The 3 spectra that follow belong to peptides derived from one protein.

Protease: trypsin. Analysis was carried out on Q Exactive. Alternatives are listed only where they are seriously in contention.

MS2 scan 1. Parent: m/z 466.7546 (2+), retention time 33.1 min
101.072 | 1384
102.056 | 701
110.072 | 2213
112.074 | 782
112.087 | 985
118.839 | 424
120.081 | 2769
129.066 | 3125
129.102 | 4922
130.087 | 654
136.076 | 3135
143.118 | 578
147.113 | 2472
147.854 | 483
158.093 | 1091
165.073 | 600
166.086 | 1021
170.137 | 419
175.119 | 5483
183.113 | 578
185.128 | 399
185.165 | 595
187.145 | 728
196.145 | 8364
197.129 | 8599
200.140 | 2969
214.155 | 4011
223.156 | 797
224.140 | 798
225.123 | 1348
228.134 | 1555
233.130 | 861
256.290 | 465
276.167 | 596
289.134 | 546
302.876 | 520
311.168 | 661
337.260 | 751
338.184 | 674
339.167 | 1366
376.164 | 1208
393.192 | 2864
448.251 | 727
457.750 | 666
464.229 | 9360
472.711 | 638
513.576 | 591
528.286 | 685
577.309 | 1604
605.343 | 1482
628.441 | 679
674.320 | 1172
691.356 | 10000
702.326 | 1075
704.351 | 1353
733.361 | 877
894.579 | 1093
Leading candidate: QINIASMR
Estimated probability: 99%
Identified fragments: 101.072 is a1, 112.087 is imm(R-NH3), 158.093 is y1-NH3, 175.119 is y1, 185.128 is internal IA, 200.140 is internal IN-CO, 214.155 is a2, 224.140 is b2-H2O, 225.123 is b2-NH3, 228.134 is internal IN, 289.134 is y2-NH3, 338.184 is b3-H2O, 339.167 is b3-NH3, 376.164 is y3-NH3, 393.192 is y3, 457.750 is p-H2O^2, 464.229 is y4, 577.309 is y5, 691.356 is y6

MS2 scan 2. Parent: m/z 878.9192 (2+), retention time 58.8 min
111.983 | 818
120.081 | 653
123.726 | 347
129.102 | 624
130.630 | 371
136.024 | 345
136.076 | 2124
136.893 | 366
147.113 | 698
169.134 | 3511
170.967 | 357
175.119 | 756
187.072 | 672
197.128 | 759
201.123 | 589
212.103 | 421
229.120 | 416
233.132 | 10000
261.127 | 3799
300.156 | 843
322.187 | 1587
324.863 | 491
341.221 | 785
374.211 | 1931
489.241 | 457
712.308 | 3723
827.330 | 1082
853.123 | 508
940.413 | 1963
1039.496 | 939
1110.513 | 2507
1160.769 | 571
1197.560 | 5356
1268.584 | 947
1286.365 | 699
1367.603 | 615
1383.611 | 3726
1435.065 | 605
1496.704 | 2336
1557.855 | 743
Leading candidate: M(+15.99)ILDASAVIDC(+57.02)TEFR
Estimated probability: 99%
Identified fragments: 120.081 is imm(F), 175.119 is y1, 187.072 is internal DA, 197.128 is b2-CH4SO, 201.123 is internal LD-CO, 229.120 is internal LD, 233.132 is a2, 261.127 is b2, 300.156 is internal LDA, 322.187 is y2, 374.211 is b3, 489.241 is b4, 712.308 is y5, 827.330 is y6, 940.413 is y7, 1039.496 is y8, 1110.513 is y9, 1197.560 is y10, 1268.584 is y11, 1383.611 is y12, 1496.704 is y13

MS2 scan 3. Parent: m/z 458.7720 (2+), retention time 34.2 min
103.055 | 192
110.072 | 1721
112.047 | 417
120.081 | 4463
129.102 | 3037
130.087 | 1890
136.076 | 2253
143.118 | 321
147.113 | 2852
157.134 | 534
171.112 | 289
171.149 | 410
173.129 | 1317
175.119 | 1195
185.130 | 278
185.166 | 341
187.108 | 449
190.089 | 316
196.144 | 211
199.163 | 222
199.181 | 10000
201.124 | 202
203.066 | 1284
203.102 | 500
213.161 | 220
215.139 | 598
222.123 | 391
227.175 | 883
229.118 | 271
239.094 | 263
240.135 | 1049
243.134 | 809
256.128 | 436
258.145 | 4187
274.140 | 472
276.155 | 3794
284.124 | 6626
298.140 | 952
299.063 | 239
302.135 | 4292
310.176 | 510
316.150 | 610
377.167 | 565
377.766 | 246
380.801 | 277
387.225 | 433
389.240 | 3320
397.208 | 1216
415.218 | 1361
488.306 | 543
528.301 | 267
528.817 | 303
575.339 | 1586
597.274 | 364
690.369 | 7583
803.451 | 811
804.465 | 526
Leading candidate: LIDSVIEK
Estimated probability: 99%
Identified fragments: 129.102 is y1-H2O, 130.087 is y1-NH3, 147.113 is y1, 185.166 is internal VI-CO, 187.108 is internal SV, 199.181 is a2, 201.124 is internal ID-CO, 203.066 is internal DS, 213.161 is internal VI, 215.139 is internal IE-CO, 227.175 is b2, 229.118 is internal ID, 243.134 is internal IE, 258.145 is y2-H2O, 276.155 is y2, 284.124 is internal DSV-H2O, 298.140 is internal IDS-H2O, 302.135 is internal DSV, 316.150 is internal IDS, 389.240 is y3, 415.218 is internal IDSV, 488.306 is y4, 528.301 is b5, 575.339 is y5, 690.369 is y6, 803.451 is y7

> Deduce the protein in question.
Putative phosphate acyltransferase (plsC, S6A200, Treponema pedis).

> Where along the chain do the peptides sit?
LIDSVIEK (46-53), QINIASMR (164-171), MILDASAVIDCTEFR (244-258).

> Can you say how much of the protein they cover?
They cover 31 of 301 residues (10%).